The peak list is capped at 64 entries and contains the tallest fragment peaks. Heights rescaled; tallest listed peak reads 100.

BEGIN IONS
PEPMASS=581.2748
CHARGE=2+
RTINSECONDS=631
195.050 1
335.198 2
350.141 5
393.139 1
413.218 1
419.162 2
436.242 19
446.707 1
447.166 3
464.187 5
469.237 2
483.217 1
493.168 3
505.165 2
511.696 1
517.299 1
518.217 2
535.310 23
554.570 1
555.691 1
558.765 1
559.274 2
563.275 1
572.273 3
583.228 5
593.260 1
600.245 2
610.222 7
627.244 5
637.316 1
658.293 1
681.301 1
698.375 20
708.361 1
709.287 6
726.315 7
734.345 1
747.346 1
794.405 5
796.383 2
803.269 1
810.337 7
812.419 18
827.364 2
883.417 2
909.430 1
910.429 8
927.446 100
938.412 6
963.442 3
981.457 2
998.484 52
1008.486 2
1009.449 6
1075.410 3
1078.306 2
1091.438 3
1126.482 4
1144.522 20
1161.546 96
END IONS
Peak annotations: y3 335.198, y4 436.242, y5 535.310, y6 698.375, y7 812.419, y8 927.446, y9 998.484, b5 627.244, b6 726.315, b7 827.364, y5-H2O 517.299, y7-H2O 794.405, y8-H2O 909.430, y9-NH3 981.457, b5-NH3 610.222, b6-NH3 709.287, b7-NH3 810.337, precursor-H2O^2 572.273, precursor 1161.546
Proposed sequence: YADNYVTTSK
Chance of being right: 0.99
Chemical formula: C51H76N12O19
Precursor mass error: +0.1 ppm
Backbone bonds with an ion: 7 of 9
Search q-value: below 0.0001
Stretches of unproven order: T8-K10

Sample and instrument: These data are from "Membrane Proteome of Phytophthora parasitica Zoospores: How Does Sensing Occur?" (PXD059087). The specimen is from Phytophthora nicotianae. Conditions of this sample: material: zoospore flagella membrane fraction; time: zoospore stage; medium: V8 liquid medium, then 2% water agar for 7 days, zoospores released in water; extract: membrane-enriched (Mem-PER), SDS-PAGE gel band in-gel tryptic digest. Digest: trypsin. Spectrometer: timsTOF Pro.